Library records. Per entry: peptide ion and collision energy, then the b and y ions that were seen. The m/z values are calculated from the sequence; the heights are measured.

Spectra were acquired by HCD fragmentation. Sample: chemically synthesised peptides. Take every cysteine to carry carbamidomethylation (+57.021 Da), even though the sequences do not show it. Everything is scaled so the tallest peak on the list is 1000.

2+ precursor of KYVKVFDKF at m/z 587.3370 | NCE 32
• 166.086 : 607 y1
• 292.166 : 250 b2
• 294.181 : 714 y2
• 391.234 : 429 b3
• 409.208 : 286 y3
• 504.797 : 893 b8 2+
• 519.329 : 214 b4
• 523.289 : 107 y8 2+
• 556.277 : 464 y4
• 655.345 : 393 y5
• 765.466 : 321 b6
• 882.508 : 1000 y7
• 1008.588 : 107 b8
• 1045.572 : 1000 y8

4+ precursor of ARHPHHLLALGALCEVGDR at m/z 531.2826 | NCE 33
• 175.119 : 220 y1
• 223.622 : 20 y4 2+
• 228.146 : 20 b2
• 290.146 : 20 y2
• 347.167 : 410 y3
• 365.204 : 60 b3
• 368.158 : 80 y6 2+
• 368.691 : 170 b6 2+
• 401.900 : 20 b11 3+
• 424.700 : 20 y7 2+
• 425.233 : 340 b7 2+
• 446.236 : 450 y4
• 481.775 : 410 b8 2+
• 517.294 : 630 b9 2+
• 573.836 : 190 b10 2+
• 575.278 : 500 y5
• 599.316 : 120 b5
• 602.346 : 1000 b11 2+
• 637.865 : 830 b12 2+
• 694.407 : 110 b13 2+
• 735.309 : 570 y6
• 774.422 : 20 b14 2+
• 838.944 : 50 b15 2+
• 848.393 : 40 y7
• 849.459 : 50 b7
• 962.543 : 20 b8
• 1033.580 : 20 b9

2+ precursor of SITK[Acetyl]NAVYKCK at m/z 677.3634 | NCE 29
• 147.113 : 280 y1
• 201.123 : 470 b2
• 302.171 : 90 b3
• 307.143 : 580 y2
• 435.238 : 370 y3
• 526.781 : 240 y8 2+
• 577.305 : 1000 y9 2+
• 598.302 : 420 y4
• 657.357 : 70 b6
• 697.370 : 220 y5
• 768.407 : 230 y6
• 882.450 : 750 y7
• 1052.556 : 190 y8
• 1153.603 : 440 y9

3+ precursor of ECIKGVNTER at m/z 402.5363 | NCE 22
• 175.119 : 122 y1
• 203.108 : 82 y3 2+
• 260.130 : 143 y4 2+
• 290.081 : 82 b2
• 304.162 : 204 y2
• 338.175 : 41 y6 2+
• 405.209 : 653 y3
• 458.764 : 898 y8 2+
• 519.252 : 1000 y4
• 538.779 : 204 y9 2+
• 675.342 : 204 y6
• 687.349 : 20 b6

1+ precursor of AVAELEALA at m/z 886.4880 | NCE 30
• 171.113 : 330 b2
• 203.139 : 80 y2
• 242.150 : 470 b3
• 371.193 : 1000 b4
• 403.219 : 40 y4
• 484.277 : 570 b5
• 613.319 : 650 b6
• 684.356 : 550 b7
• 797.440 : 50 b8

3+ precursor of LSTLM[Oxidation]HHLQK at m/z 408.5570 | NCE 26
• 147.113 : 110 y1
• 201.123 : 120 b2
• 263.161 : 10 y4 2+
• 275.171 : 70 y2
• 302.171 : 20 b3
• 331.690 : 20 y5 2+
• 388.255 : 80 y3
• 405.208 : 100 y6 2+
• 461.750 : 150 y7 2+
• 512.274 : 480 y8 2+
• 525.314 : 100 y4
• 539.279 : 20 b9 2+
• 555.790 : 1000 y9 2+
• 662.373 : 130 y5
• 809.409 : 80 y6
• 836.408 : 50 b7
• 922.493 : 30 y7

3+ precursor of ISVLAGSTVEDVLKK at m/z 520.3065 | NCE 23
• 147.113 : 30 y1
• 201.123 : 480 b2
• 275.208 : 20 y2
• 300.192 : 120 b3
• 413.276 : 40 b4
• 415.753 : 10 y7 2+
• 484.313 : 20 b5
• 487.360 : 10 y4
• 509.793 : 20 y9 2+
• 538.303 : 250 y10 2+
• 573.822 : 540 y11 2+
• 602.387 : 20 y5
• 630.364 : 740 y12 2+
• 679.898 : 1000 y13 2+
• 723.414 : 990 y14 2+
• 731.430 : 40 y6
• 830.498 : 10 y7
• 1075.599 : 30 y10
• 1146.636 : 20 y11